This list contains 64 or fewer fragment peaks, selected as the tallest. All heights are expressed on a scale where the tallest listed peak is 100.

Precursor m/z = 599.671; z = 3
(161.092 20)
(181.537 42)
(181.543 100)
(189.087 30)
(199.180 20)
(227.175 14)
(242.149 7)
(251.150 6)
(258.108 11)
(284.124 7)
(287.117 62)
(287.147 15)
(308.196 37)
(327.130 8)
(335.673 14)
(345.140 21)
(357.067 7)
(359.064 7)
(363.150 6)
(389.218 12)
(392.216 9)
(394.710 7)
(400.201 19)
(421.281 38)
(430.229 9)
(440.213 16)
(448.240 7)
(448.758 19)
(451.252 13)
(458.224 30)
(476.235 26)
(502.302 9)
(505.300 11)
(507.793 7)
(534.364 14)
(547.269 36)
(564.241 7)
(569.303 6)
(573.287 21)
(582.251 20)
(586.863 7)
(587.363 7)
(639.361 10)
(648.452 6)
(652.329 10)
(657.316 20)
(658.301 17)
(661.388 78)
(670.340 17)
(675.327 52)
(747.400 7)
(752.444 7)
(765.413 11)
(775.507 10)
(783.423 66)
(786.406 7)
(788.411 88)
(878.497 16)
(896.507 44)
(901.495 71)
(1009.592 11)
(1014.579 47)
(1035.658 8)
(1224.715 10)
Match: TSSSIPPIILLQFLHM
Certainty: 99%
Could also be: none close
Modified residues: none | Matched intensity: 73% | Cleavages seen: 12 of 15 | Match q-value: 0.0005 | Organism: Homo sapiens | Cleavage: one end was not made by the enzyme | Order taken from the database: T1-S2, H15-M16
Annotation:
161.092: a2+
189.087: b2+
199.180: internal II-CO
227.175: internal II
242.149: internal LQ
251.150: internal LH
258.108: b3-H2O+
287.117: y2+
308.196: internal IPP
345.140: b4-H2O+
363.150: b4+
389.218: internal LQF
394.710: y6++
400.201: y3+
421.281: internal IPPI
448.240: a5+
451.252: y7++
458.224: b5-H2O+
476.235: b5+
502.302: internal LLQF
507.793: y8++
534.364: internal PPIIL
547.269: y4+
573.287: b6+
652.329: b7-H2O+
658.301: y5-NH3+
661.388: y11++
670.340: b7+
675.327: y5+
752.444: y13-H2O++
765.413: b8-H2O+
783.423: b8+
788.411: y6+
878.497: b9-H2O+
896.507: b9+
901.495: y7+
1009.592: b10+
1014.579: y8+
1224.715: y10+

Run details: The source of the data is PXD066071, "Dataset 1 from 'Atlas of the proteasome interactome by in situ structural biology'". The sample was obtained from Homo sapiens. Conditions of this sample: treatment: in situ SDA crosslinking with UV; fraction: SEC fraction 6. The sample was digested using trypsin. Instrument used: Orbitrap Eclipse.